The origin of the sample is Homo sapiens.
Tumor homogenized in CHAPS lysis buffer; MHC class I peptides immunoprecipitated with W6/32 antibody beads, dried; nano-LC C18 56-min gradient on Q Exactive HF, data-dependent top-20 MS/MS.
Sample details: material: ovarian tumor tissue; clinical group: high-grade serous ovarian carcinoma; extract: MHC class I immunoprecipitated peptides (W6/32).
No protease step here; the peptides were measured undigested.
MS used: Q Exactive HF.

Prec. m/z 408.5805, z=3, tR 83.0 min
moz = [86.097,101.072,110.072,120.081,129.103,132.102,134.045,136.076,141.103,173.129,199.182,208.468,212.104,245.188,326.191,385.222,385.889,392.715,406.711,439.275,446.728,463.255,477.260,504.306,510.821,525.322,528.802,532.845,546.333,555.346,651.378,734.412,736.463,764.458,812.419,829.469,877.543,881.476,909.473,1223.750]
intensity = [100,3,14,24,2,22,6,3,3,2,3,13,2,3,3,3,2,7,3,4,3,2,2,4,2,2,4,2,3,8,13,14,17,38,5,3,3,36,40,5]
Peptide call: LPRHFIIQSL
ID confidence: 99%
Chemical formula: C58H94N16O13
Calculated monoisotopic mass: 1222.7186 Da
Share of listed intensity explained: 57%
Backbone bonds with an ion: 5 of 9
Organism: Homo sapiens
Precursor neutral mass: 1222.720 Da
Annotated peaks:
imm L/I 86.097
imm Q 101.072
imm H 110.072
imm F 120.081
y1 132.102
b5++ 326.191
b7++ 439.275
b4 504.306
b5 651.378
a6 736.463
b6 764.458
b7 877.543